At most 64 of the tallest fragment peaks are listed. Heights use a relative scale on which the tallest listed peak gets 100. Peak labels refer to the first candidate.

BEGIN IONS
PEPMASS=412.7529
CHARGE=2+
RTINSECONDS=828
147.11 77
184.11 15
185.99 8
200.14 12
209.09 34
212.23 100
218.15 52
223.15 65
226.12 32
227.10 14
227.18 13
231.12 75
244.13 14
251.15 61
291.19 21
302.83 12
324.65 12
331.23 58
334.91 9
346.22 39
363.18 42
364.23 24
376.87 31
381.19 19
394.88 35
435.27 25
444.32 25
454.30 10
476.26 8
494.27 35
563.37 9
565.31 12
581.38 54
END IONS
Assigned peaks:
147.11	y1 +K
218.15	y2 +A
331.23	y3 +L
444.32	y4 +I
581.38	y5 +H
291.19	y5²⁺
244.13	b2 +DK
381.19	b3 +H
494.27	b4 +I
200.14	y2-H2O
226.12	b2-H2O
227.10	b2-NH3
363.18	b3-H2O
476.26	b4-H2O
223.15	internal HI-CO
227.18	internal IL
251.15	internal HI
364.23	internal HIL
435.27	internal HILA
Rank 1: DKHILAK (0.99)
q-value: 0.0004
Measured neutral mass: 823.491 Da

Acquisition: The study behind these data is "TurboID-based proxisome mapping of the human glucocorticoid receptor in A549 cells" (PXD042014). This one is from Homo sapiens. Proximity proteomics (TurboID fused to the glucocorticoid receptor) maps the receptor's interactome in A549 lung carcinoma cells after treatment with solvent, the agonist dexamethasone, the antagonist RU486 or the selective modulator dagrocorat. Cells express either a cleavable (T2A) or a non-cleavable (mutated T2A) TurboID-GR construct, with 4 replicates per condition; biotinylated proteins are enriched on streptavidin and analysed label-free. Sample conditions: strain: A549; material: cells; extract: streptavidin pull-down of biotinylated proteins. Cleavage enzyme: trypsin. MS instrument: Q Exactive HF | fragmentation: HCD.